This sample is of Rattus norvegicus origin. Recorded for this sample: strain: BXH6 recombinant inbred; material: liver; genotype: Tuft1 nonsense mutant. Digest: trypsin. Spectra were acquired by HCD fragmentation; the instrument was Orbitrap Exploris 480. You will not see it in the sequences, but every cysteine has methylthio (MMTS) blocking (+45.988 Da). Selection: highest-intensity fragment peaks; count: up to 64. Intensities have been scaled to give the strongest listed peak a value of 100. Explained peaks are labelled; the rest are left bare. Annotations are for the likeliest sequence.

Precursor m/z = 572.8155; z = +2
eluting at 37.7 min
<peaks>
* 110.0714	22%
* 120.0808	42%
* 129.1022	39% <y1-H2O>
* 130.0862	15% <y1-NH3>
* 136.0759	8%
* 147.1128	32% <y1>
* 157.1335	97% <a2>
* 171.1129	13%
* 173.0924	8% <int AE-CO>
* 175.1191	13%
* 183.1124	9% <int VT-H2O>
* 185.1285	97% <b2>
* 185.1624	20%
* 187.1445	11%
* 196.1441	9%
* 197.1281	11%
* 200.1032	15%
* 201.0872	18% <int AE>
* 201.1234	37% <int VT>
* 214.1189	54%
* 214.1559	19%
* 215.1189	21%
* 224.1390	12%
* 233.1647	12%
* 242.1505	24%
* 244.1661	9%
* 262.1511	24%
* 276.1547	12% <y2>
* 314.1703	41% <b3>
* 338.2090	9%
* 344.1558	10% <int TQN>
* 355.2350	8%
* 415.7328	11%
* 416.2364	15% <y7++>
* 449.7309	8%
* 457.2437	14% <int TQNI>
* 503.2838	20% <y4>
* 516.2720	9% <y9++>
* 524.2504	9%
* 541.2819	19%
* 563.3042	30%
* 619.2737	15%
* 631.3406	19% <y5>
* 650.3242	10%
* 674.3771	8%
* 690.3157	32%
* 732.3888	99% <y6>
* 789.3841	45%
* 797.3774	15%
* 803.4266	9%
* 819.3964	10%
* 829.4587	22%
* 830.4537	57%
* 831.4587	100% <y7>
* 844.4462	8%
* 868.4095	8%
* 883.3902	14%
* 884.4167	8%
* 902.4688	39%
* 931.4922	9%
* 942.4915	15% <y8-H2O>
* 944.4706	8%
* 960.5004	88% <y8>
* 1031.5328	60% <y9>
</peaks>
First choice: LAEVTQNIEK (confidence 0.99)
Modifications: none; Formula: C49H85N13O18; Precursor mass error: +2.5 ppm; Bonds covered: 8 of 9; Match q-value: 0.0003; Protein: Formin-binding protein 1 (Fnbp1, Q8R511); Position in protein: 457-466; Species: Rattus norvegicus; Neutral mass: 1143.616 Da